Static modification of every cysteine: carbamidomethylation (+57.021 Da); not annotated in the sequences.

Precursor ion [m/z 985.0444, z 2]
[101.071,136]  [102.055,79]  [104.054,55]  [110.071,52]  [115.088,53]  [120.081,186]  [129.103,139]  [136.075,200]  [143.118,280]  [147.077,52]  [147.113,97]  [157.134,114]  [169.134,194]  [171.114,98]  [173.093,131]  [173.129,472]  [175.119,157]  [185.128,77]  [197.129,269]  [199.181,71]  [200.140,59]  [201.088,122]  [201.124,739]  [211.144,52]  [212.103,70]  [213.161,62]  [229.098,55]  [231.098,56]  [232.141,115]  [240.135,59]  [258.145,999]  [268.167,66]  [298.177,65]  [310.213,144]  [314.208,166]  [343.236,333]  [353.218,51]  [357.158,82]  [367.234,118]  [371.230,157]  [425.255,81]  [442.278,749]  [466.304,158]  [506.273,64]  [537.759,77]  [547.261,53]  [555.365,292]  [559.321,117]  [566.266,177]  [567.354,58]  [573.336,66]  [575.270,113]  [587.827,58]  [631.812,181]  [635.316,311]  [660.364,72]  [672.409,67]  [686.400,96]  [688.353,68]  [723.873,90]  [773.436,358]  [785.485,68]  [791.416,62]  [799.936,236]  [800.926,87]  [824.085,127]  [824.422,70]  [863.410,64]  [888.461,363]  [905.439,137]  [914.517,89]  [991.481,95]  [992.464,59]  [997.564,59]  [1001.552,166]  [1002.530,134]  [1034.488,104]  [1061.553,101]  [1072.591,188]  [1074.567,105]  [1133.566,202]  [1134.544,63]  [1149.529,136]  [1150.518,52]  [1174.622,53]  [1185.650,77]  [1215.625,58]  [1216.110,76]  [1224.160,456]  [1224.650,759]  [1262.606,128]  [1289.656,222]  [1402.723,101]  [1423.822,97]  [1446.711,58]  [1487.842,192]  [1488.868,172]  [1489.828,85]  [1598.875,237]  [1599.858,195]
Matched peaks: 147.113 [y1 +K] | 573.336 [y5] | 660.364 [y6 +S] | 791.416 [y7 +M] | 905.439 [y8 +N] | 1034.488 [y9 +E] | 1133.566 [y10 +V] | 1289.656 [y12 +GV] | 1402.723 [y13 +L] | 1598.875 [y15 +PV] | 799.936 [y15++] | 201.124 [b2 +TV] | 258.145 [b3 +G] | 371.230 [b4 +I] | 567.354 [b6 +PV] | 129.103 [y1-H2O] | 1215.625 [y11-NH3] | 240.135 [b3-H2O] | 353.218 [b4-H2O] | 173.129 [a2] | 343.236 [a4] | 268.167 [int GIP] | 310.213 [int IPV] | 367.234 [int VGIP] | 466.304 [int PVLGV] | 101.071 [imm. Q] | 102.055 [imm. E] | 104.054 [imm. M]
Sequence: TVGIPVLGVVENMSGLQQK
Reliability: 99%
Mods: none
Monoisotopic mass: 1968.0714 Da
Precursor error: +1.4 ppm
Cleavages seen: 12 of 18
Source protein: Cytosolic Fe-S cluster assembly factor NBP35 (NBP35, A0A176VSU4)
Residues: 233-251
Taxon: Marchantia polymorpha
Measured neutral mass: 1968.074 Da

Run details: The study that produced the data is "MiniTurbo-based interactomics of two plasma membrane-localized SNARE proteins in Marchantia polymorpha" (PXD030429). Biological source: Marchantia polymorpha. The sample was digested using trypsin. Spectra were acquired by HCD fragmentation; the instrument was Q Exactive.